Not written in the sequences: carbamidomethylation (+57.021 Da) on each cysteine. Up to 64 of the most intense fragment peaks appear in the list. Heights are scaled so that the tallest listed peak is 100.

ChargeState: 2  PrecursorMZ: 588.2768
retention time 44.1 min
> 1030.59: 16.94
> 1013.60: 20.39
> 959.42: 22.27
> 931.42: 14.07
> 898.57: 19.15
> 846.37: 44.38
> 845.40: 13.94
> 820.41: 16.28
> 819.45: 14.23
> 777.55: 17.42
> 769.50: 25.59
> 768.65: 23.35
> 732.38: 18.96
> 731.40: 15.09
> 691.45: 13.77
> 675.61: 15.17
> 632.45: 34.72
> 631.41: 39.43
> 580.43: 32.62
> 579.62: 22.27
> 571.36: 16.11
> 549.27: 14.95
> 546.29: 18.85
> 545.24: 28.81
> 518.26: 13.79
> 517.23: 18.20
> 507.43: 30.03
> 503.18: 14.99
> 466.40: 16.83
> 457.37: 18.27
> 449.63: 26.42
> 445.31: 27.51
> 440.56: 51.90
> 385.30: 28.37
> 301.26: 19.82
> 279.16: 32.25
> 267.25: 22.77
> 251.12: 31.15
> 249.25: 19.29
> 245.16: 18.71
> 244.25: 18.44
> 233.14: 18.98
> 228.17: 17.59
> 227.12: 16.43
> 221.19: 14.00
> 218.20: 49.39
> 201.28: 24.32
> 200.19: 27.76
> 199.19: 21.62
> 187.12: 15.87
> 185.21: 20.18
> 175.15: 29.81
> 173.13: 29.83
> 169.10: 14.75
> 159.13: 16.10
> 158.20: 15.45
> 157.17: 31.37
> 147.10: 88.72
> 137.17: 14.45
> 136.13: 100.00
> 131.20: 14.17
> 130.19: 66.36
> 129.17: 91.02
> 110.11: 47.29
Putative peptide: YDEHWNLAK
Probability correct: 99%
Other candidates: none close
Mods: none; Calculated monoisotopic mass: 1174.5407 Da; Error: -1.4 ppm
Fragment annotation:
| m/z | ion |
|---|---|
| 147.10 | y(1) |
| 218.20 | y(2) |
| 445.31 | y(4) |
| 631.41 | y(5) |
| 279.16 | b(2) |
| 545.24 | b(4) |
| 731.40 | b(5) |
| 845.40 | b(6) |
| 129.17 | y(1)-H2O |
| 200.19 | y(2)-H2O |
| 251.12 | a(2) |
| 517.23 | a(4) |
| 579.62 | prec-H2O++ |
| 110.11 | immonium H |
| 159.13 | immonium W |

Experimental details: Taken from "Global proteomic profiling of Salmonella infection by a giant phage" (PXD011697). The sample: organism: Salmonella enterica serovar Typhimurium; material: cells; medium: M9CA medium with glucose. The enzyme used for digestion was trypsin. MS/MS acquired on Orbitrap Fusion Lumos. Expect fragment mass errors of up to 0.5 m/z.